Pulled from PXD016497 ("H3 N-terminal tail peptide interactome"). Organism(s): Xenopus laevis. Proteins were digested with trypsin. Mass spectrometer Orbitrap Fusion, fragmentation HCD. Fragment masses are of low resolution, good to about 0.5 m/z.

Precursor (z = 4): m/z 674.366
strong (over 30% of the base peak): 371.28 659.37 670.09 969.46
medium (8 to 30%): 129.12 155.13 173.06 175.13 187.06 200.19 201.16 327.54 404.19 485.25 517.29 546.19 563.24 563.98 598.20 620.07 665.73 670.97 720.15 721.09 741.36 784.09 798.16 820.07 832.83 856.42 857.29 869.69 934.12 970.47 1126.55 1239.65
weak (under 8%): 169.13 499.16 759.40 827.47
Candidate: QATEQAKEEIKTVLGVLDSHLQTR (99%)
Modifications: none
Share of listed intensity explained: 52%
Assigned peaks:
mz,ion
175.13,y1
200.19,b2
371.28,y6^2
404.19,y3
485.25,y8^2
517.29,y4
563.24,y10^2
670.09,p-18^4
720.15,y13^2 or b13-18^2
741.36,y6
784.09,y14^2
832.83,y22^3
856.42,y7
857.29,y7+i
969.46,y8
970.47,y8+i